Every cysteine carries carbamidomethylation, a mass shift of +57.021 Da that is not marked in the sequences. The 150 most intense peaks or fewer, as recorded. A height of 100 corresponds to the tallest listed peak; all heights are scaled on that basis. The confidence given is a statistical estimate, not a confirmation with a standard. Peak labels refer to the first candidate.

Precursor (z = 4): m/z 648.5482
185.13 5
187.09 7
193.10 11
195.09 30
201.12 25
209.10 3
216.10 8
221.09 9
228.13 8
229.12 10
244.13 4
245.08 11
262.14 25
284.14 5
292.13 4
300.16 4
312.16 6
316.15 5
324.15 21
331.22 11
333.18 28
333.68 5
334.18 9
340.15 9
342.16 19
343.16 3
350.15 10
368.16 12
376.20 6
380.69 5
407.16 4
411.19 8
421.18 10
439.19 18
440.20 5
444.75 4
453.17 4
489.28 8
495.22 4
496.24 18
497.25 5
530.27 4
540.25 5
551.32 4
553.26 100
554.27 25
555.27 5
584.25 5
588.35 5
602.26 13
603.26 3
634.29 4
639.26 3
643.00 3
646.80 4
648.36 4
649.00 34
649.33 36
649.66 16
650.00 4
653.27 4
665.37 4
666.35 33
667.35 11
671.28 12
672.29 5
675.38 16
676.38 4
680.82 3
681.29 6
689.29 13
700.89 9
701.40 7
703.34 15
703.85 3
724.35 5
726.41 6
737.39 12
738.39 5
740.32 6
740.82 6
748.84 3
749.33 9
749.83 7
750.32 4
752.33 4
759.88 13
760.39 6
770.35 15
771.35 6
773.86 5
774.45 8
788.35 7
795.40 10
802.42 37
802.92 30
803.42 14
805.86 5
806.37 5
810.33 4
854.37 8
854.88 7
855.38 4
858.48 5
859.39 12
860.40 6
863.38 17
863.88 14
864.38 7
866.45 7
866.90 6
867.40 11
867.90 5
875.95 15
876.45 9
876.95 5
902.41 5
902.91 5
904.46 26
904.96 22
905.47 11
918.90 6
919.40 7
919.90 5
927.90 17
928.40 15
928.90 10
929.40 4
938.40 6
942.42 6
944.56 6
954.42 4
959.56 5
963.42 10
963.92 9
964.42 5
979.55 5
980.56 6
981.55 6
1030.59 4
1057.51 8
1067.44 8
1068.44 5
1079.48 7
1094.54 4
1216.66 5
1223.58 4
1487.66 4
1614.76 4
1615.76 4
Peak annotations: y5 at 553.26 | y6 at 666.35 | y3 at 333.18 | y5 isotope at 554.27 | y2 at 262.14 | int ID-CO at 201.12 | y4 at 496.24 | b4 at 439.19 | b16++ at 927.90 | b15++ at 863.38 | b7-H2O at 770.35 | b16++ isotope at 928.40 | b15++ isotope at 863.88 | b6 at 689.29 | b5 at 602.26 | b6-H2O at 671.28 | b8 at 859.39 | b3 at 368.16 | y7 at 737.39 | int DE at 245.08 | int GY-CO at 193.10 | y15++ isotope at 867.40 | y6 isotope at 667.35 | int ID at 229.12 | b3-H2O at 350.15 | b4-H2O at 421.18 | b17++ at 963.42 | b16++ 2nd isotope at 928.90 | b13++ at 749.33 | b17++ isotope at 963.92 | int GY at 221.09 | int LGY at 334.18 | b15-H2O++ at 854.37 | b15-H2O++ isotope at 854.88 | b13++ isotope at 749.83 | b16-H2O++ isotope at 919.40 | b15++ 2nd isotope at 864.38 | b16-H2O++ at 918.90 | y15++ at 866.90 | b8 isotope at 860.40 | b13-H2O++ at 740.32 | b7-H2O isotope at 771.35 | b13-H2O++ isotope at 740.82 | b14++ at 805.86 | y16++ at 902.41 | b5-H2O at 584.25 | y14++ at 773.86 | y5 2nd isotope at 555.27 | y15++ 2nd isotope at 867.90 | b17++ 2nd isotope at 964.42 | b4 isotope at 440.20 | int AL at 185.13 | y4 isotope at 497.25 | b6-H2O isotope at 672.29 | y7 isotope at 738.39 | b16-H2O++ 2nd isotope at 919.90 | y3-NH3 at 316.15 | y16++ isotope at 902.91 | b14++ isotope at 806.37 | y2-H2O at 244.13 | int GYAD at 407.16 | b17-H2O++ at 954.42 | int GYA at 292.13 | y10 at 1094.54 | b15-H2O++ 2nd isotope at 855.38 | int ADHE at 453.17 | b13++ 2nd isotope at 750.32 | int DHEI at 495.22 | b16++ 3rd isotope at 929.40 | y11 at 1223.58 | int HA at 209.10 | y12++ at 680.82 | b5 isotope at 603.26
Candidate: ETHAYSVAWADHEIDEALGYADK
Est. probability: 99%
Modified residues: none; Chemical formula: C115H163N29O40; Bonds covered: 18 of 22; Precursor neutral mass: 2590.164 Da

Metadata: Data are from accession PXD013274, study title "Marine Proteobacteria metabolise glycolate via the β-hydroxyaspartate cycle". The sample originates from Paracoccus denitrificans PD1222. Conditions of this sample: strain: PD1222; material: cells; time: mid-exponential phase; extract: SDS lysate, tryptic peptides (SP3). The digest was prepared with trypsin. Source instrument: Q Exactive.